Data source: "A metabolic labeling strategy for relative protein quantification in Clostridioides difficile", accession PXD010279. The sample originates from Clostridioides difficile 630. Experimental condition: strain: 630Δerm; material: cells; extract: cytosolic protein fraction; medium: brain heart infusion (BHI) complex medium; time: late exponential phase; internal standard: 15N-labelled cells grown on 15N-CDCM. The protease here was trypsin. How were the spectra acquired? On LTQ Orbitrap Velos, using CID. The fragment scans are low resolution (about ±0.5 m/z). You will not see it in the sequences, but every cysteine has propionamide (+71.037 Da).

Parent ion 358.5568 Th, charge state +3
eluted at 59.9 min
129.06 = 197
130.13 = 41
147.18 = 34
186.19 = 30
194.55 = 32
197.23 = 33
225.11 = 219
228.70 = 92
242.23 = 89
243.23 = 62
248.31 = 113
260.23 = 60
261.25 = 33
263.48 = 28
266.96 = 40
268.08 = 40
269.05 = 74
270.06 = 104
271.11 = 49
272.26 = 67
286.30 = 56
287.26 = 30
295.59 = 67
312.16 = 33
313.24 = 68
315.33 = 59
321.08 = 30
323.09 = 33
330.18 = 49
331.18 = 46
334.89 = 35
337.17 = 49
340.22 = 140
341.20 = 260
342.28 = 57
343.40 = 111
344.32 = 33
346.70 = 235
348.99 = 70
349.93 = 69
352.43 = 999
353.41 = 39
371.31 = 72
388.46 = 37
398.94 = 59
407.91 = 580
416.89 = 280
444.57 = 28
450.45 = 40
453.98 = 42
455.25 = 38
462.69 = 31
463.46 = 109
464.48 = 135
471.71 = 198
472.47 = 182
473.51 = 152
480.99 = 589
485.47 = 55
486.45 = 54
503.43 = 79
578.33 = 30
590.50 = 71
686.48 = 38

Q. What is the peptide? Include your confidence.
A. LKELSDKIK [99%]

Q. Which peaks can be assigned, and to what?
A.
y6^2+ 352.43
y8^2+ 480.99
b7^2+ 407.91
y7^2+ 416.89
b2-NH3 225.11
y1-H2O 129.06
b8^2+ 464.48
a3 or y6-H2O^2+ 343.40
b2 242.23
y4 503.43
y5 590.50
y2 260.23
b6 686.48
y3 388.46
y1 147.18

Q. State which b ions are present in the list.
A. b2, b6, b7 and b8.